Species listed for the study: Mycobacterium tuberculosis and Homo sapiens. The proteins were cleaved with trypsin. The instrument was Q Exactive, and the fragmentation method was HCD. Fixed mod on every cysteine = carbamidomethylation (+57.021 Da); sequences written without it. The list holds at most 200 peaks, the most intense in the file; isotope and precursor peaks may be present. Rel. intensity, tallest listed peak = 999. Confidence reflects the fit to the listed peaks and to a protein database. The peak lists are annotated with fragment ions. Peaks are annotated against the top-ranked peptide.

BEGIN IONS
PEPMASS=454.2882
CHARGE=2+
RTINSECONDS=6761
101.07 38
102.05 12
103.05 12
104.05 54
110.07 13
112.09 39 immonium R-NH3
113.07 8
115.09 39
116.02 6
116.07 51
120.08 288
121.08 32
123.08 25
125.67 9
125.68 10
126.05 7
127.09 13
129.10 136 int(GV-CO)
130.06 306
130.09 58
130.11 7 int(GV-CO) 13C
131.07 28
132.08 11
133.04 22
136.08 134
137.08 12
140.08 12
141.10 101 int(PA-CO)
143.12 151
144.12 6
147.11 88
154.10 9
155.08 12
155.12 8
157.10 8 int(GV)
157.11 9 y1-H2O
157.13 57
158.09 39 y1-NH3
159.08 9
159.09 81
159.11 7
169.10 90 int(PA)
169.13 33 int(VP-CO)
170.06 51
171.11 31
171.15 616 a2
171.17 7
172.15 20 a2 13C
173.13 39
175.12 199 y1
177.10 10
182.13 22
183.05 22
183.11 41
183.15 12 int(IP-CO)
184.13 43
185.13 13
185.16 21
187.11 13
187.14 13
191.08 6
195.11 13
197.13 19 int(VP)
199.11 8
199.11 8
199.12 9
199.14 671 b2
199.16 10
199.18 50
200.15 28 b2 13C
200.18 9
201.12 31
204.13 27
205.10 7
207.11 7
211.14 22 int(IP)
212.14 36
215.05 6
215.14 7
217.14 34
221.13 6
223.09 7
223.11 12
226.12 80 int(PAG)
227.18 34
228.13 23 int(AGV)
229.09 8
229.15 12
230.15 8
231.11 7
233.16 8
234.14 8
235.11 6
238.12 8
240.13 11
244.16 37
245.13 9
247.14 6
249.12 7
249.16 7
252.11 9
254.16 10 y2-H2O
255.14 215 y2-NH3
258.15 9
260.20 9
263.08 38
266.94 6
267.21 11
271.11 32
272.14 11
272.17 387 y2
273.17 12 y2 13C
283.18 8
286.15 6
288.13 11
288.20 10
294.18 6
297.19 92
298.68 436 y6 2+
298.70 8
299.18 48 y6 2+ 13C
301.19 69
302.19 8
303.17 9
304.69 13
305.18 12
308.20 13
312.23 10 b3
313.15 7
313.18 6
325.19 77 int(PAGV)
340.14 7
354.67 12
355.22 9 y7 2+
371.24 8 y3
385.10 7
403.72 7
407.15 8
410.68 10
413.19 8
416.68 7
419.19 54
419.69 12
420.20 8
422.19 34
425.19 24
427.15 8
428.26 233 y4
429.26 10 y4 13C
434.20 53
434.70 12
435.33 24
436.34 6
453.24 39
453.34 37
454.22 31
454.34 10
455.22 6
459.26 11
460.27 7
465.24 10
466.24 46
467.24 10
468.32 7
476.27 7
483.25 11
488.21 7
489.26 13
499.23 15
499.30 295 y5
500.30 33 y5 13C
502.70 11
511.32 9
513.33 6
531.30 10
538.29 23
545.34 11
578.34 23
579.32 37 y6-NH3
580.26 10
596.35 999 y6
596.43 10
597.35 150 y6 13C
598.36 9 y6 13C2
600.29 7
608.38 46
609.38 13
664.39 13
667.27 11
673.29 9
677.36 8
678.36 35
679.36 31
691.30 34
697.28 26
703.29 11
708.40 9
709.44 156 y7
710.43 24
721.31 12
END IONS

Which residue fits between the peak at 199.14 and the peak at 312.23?
A residue mass of 113.08, that of leucine or isoleucine (L/I), matches the observed gap of 113.09.

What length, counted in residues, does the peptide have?
9 residues.

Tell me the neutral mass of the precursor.
906.562 Da, the result of (m/z minus 1.00728) times 2.

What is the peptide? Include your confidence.
VVIPAGVPR
Conf.: confident, 99%
Competing matches: n/a

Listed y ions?
y1, y2, y3, y4, y5, y6 and y7.

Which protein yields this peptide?
Malate dehydrogenase, mitochondrial (MDH2, P40926, Homo sapiens), residues 96 to 104.